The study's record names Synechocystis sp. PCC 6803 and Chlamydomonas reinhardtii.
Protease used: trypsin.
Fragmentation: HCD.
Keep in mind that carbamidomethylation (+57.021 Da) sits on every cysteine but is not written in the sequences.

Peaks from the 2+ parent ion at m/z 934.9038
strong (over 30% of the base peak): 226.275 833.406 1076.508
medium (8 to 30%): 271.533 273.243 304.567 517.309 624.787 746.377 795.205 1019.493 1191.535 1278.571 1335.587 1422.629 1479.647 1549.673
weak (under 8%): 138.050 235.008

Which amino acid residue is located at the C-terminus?
R = arginine.

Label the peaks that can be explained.
  517.309 y5
  746.377 y8 +GGD
  833.406 y9 +S
  1019.493 y10 +W
  1076.508 y11 +G
  1191.535 y12 +D
  1278.571 y13 +S
  1335.587 y14 +G
  1422.629 y15 +S
  1479.647 y16 +G

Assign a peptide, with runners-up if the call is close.
GGSTSGSGSDGWSGGDSLAAR
Confidence: 0.99
Runners-up: n/a

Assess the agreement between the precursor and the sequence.
We calculate m/z 934.9039, so the error is -0.1 ppm.

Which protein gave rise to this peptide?
Uncharacterized protein (CHLRE_11g467693v5, A0A2K3D7Q3, Chlamydomonas reinhardtii), residues 286 to 306.